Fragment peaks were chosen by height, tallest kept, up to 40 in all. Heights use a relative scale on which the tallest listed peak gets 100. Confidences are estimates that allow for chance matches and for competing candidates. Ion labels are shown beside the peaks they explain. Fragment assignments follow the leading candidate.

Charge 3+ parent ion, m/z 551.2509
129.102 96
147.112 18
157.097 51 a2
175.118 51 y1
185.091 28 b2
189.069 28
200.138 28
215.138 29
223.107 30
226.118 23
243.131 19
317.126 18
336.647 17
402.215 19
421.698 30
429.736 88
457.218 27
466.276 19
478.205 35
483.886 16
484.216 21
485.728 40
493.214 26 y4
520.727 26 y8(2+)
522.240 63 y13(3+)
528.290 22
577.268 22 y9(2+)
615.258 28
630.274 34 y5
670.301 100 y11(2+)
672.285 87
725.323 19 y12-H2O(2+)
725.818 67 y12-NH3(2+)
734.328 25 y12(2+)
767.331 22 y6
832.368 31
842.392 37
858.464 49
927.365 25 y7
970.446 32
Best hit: SPQGEILC[+57.0215]HHC[+57.0215]TGR - secure, 99%
Chemical formula: C66H106N24O22S2; Explained intensity: 39%; Protein: GATA zinc finger domain-containing protein 1 (Gatad1, Q920S3); Location: 23-36

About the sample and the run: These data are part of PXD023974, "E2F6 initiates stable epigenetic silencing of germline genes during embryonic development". Sample from Mus musculus. The sample: strain: E14TG2a embryonic stem cells; material: nuclear extract; genotype: control (no tagged E2F6); treatment: anti-HA immunoprecipitation. The experiment used Q Exactive Plus as its mass spectrometer.